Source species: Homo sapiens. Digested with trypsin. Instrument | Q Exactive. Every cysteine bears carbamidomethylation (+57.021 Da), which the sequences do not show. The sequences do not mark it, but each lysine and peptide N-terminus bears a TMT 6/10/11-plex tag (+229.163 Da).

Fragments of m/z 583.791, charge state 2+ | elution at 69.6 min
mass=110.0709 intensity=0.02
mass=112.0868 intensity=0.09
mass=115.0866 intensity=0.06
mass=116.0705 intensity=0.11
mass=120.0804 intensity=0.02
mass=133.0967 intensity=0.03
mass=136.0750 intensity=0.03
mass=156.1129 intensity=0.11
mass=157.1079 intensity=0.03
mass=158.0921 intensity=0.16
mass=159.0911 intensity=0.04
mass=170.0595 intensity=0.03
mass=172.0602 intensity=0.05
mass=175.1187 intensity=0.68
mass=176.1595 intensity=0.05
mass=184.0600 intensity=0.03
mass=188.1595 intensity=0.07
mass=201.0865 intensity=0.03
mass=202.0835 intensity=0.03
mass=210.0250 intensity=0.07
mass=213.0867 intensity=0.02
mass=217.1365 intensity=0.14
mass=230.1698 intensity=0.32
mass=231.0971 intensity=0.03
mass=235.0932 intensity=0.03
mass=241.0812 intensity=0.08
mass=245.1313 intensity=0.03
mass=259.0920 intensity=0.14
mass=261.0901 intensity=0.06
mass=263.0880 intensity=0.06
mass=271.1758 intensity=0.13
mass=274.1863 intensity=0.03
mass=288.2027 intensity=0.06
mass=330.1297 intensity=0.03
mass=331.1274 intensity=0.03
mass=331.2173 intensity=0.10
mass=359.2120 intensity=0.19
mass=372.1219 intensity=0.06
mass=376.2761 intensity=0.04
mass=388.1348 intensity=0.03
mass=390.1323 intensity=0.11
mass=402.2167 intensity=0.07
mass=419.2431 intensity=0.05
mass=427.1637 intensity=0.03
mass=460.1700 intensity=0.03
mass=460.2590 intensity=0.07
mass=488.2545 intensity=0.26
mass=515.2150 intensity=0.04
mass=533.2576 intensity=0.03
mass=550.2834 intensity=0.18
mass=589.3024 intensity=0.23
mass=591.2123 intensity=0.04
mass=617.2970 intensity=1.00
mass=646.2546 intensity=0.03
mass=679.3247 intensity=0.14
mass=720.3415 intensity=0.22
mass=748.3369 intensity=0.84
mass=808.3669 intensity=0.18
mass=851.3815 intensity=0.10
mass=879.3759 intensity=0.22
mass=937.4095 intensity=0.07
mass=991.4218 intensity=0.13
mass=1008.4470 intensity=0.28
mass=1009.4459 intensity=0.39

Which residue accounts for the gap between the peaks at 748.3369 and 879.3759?
The interval measures 131.0390 and matches methionine (M), residue mass 131.0405.

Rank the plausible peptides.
{"EEEMMIR": "confident"}

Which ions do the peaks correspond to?
b(3) at 617.2970, b(4) at 748.3369, y(1) at 175.1187, whole tag at 230.1698, b(2) at 488.2545, a(3) at 589.3024, a(4) at 720.3415, b(5) at 879.3759, b(1) at 359.2120, y(4) at 550.2834, y(6) at 808.3669, y(1)-NH3 at 158.0921, int MI-CO at 217.1365, int EE at 259.0920, y(5) at 679.3247, y(2)-NH3 at 271.1758, int EEM at 390.1323, a(5) at 851.3815, a(1) at 331.2173, imm. R-NH3 at 112.0868, int EE-H2O at 241.0812, a(2) at 460.2590, y(3)-NH3 at 402.2167, y(2) at 288.2027, int MM at 263.0880, int EEM-H2O at 372.1219, int EM at 261.0901, y(3) at 419.2431, int MI at 245.1313, int EE-CO at 231.0971, y(4)-NH3 at 533.2576, int MM-CO at 235.0932, y(1)-H2O at 157.1079

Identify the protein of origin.
Splicing factor, proline- and glutamine-rich (SFPQ, P23246), residues 575 to 581.

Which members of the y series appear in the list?
y1, y2, y3, y4, y5 and y6.